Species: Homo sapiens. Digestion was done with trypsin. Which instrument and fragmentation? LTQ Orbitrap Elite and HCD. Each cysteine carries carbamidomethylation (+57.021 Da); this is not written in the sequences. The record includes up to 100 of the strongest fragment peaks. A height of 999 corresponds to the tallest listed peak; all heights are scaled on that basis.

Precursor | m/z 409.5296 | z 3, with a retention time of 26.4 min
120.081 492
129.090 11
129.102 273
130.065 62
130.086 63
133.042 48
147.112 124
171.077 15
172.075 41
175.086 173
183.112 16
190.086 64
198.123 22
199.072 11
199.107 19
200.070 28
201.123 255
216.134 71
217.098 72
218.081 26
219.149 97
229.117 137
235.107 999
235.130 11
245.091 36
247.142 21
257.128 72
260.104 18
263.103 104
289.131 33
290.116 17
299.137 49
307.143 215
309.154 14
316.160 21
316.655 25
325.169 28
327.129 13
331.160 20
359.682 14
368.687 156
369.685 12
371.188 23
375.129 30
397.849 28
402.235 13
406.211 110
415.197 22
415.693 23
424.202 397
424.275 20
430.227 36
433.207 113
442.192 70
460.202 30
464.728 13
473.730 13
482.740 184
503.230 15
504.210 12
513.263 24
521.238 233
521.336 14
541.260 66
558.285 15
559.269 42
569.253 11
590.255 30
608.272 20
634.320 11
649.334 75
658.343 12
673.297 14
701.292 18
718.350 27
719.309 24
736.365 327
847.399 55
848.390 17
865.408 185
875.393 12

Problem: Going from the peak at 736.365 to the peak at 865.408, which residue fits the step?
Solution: gap=129.043; residue=glutamate (E); residue mass=129.043

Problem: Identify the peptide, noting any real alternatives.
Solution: DFVESKDVCK
ID confidence: 0.99
Alternatives: none

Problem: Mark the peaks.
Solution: 147.112 is y(1), 307.143 is y(2), 406.211 is y(3), 521.238 is y(4), 649.334 is y(5), 325.169 is y(5)²⁺, 736.365 is y(6), 368.687 is y(6)²⁺, 865.408 is y(7), 433.207 is y(7)²⁺, 482.740 is y(8)²⁺, 371.188 is y(9)³⁺, 263.103 is b(2), 129.102 is y(1)-H2O, 130.086 is y(1)-NH3, 289.131 is y(2)-H2O, 290.116 is y(2)-NH3, 503.230 is y(4)-H2O, 504.210 is y(4)-NH3, 316.655 is y(5)-NH3²⁺, 718.350 is y(6)-H2O, 359.682 is y(6)-H2O²⁺, 847.399 is y(7)-H2O, 424.202 is y(7)-H2O²⁺, 245.091 is b(2)-H2O, 235.107 is a(2), 198.123 is int. SK-H2O, 201.123 is int. VE-CO, 216.134 is int. SK, 219.149 is int. FV-CO, 229.117 is int. VE, 247.142 is int. FV, 260.104 is int. VC, 331.160 is int. SKD, 375.129 is int. DVC, 430.227 is int. SKDV, 460.202 is int. ESKD, 120.081 is F immonium, 133.042 is C(cam) immonium